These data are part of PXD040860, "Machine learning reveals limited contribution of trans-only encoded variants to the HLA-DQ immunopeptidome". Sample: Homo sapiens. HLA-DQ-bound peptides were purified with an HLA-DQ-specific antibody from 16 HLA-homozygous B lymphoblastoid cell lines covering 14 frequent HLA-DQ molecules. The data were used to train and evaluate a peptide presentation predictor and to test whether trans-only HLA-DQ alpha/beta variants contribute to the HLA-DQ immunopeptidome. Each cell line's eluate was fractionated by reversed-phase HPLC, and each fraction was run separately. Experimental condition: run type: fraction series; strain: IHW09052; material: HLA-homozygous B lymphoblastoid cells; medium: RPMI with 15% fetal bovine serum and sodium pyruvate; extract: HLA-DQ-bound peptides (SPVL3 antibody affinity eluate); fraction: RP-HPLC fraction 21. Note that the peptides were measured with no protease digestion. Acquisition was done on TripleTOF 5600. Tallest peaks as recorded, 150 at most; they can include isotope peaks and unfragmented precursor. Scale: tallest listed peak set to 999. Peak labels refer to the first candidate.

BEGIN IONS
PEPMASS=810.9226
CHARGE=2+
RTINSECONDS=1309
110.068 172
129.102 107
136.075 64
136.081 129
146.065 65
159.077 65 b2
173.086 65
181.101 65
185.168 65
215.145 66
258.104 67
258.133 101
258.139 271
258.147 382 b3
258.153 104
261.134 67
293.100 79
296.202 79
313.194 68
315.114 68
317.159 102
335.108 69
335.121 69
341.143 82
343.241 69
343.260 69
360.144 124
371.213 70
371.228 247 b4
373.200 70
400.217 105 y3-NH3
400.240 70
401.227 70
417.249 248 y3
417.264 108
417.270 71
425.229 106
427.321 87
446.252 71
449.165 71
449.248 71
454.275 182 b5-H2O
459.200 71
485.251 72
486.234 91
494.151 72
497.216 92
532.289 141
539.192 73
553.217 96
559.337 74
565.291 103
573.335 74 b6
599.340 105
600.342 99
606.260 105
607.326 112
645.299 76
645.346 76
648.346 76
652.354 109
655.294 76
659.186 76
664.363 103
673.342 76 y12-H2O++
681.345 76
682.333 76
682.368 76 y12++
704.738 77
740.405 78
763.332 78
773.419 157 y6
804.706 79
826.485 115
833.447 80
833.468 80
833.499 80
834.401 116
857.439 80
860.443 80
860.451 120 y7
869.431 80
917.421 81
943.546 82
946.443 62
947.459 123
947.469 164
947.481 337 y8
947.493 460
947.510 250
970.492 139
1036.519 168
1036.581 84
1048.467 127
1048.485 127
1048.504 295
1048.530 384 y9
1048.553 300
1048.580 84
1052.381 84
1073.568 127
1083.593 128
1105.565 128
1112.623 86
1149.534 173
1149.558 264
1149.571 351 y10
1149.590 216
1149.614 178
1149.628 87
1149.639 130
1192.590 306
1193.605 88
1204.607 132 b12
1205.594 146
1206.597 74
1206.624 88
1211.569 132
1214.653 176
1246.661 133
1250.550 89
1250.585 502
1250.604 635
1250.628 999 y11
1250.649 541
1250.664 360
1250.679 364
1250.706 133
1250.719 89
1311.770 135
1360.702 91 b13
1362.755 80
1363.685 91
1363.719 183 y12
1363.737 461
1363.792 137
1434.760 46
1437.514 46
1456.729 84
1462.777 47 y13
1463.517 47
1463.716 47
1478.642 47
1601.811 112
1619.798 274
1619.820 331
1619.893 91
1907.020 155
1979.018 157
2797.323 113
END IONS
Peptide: TGVITTTSSQLDREL (very high, 99%)
Precursor mass error: -3.7 ppm; Explained intensity: 20%; Backbone bonds with an ion: 10 of 14; Source protein: Desmocollin-2 (DSC2, Q02487); Neutral mass: 1619.831 Da